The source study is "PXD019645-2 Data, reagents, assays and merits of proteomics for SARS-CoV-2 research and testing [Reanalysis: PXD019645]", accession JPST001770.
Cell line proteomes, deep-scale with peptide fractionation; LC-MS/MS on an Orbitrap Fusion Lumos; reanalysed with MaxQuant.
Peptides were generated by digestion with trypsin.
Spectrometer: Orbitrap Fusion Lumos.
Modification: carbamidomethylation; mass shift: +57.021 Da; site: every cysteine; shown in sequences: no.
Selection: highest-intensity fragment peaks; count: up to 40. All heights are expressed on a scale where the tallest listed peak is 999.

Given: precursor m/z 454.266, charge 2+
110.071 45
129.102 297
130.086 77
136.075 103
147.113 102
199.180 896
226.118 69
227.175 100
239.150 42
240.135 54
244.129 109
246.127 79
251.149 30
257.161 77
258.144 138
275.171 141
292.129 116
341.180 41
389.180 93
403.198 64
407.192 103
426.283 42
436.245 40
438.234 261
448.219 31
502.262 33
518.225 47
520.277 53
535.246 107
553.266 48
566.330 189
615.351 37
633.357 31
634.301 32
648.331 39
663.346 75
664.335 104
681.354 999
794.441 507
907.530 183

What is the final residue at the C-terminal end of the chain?
Lysine (K).

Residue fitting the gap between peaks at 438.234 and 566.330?
A residue mass of 128.095, that of lysine (K), matches the observed gap of 128.096.

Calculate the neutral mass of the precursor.
Evaluating 2 × (m/z − 1.00728) gives 906.517 Da.

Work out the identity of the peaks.
147.113 is y1 +K; 275.171 is y2 +Q; 438.234 is y3 +Y; 566.330 is y4 +K; 681.354 is y5 +D; 341.180 is y5++; 794.441 is y6 +I; 227.175 is b2 +LI; 633.357 is b5 +DKY; 129.102 is y1-H2O; 130.086 is y1-NH3; 257.161 is y2-H2O; 258.144 is y2-NH3; 663.346 is y5-H2O; 664.335 is y5-NH3; 615.351 is b5-H2O; 199.180 is a2; 244.129 is DK internal; 292.129 is YQ internal; 407.192 is DKY internal; 520.277 is IDKY internal; 535.246 is DKYQ internal; 136.075 is immonium Y

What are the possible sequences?
* LIDKYQK [0.99]

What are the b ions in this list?
b2 and b5.

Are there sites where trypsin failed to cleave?
No cut occurred after K4, so the count is 1.